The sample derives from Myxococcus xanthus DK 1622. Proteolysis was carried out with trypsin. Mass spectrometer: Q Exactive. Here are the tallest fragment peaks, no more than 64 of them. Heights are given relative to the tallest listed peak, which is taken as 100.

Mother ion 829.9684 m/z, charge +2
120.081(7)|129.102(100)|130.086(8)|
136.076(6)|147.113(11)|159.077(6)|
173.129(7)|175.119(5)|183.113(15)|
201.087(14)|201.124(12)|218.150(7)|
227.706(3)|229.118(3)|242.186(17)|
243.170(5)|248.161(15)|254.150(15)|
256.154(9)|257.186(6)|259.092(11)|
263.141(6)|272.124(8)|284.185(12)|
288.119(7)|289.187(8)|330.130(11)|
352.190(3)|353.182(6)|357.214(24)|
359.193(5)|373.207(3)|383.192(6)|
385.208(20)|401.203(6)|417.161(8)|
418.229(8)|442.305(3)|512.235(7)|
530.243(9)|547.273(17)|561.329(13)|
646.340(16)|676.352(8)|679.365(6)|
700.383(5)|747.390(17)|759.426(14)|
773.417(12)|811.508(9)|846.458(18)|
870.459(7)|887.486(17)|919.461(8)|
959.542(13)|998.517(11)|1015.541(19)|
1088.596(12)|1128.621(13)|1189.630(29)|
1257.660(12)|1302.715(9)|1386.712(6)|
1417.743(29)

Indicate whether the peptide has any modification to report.
No, none.

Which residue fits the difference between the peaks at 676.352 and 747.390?
That is a gap of 71.038, so it matches alanine (A) (residue mass 71.037).

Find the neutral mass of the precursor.
Result 1657.922 Da; calc: (m/z − 1.00728) × 2.

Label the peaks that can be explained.
y1 +K 147.113
y2 +T 248.161
y5 +ALE 561.329
y6 +D 676.352
y7 +A 747.390
y8 +V 846.458
y9 +L 959.542
y11 +TE 1189.630
y12 +I 1302.715
y13 +D 1417.743
y14^2 +K 773.417
b2 +IK 242.186
b3 +D 357.214
b6 +ITE 700.383
y1-H2O 129.102
y1-NH3 130.086
y3-H2O 359.193

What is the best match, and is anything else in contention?
IKDITELVADALETK
P(correct): 90%

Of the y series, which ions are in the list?
y1, y2, y5, y6, y7, y8, y9, y11, y12, y13 and y14.

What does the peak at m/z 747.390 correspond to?
Peak m/z 747.390 -> y7: the last 7 residues (ADALETK), charge 1+.